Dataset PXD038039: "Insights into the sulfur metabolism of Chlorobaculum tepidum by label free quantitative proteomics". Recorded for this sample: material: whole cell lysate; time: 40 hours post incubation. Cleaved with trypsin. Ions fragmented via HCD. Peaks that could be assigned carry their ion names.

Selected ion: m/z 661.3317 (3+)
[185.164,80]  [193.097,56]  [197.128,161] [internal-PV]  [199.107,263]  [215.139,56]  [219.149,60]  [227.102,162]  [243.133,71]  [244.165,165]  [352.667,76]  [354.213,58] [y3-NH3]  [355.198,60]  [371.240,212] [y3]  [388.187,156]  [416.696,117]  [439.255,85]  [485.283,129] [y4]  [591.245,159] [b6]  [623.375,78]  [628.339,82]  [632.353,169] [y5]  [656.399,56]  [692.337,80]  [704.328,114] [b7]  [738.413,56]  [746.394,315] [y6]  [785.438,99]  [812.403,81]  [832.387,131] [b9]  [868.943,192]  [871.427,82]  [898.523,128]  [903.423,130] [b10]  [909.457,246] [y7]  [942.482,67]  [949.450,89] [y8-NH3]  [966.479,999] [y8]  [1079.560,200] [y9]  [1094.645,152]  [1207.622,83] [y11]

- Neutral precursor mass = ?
  Subtract 1.00728 from the m/z and multiply the result by 3: 1980.973 Da.

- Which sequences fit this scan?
  M(+15.99)DSGIALAGALGYNFNPVR
Estimated confidence: very high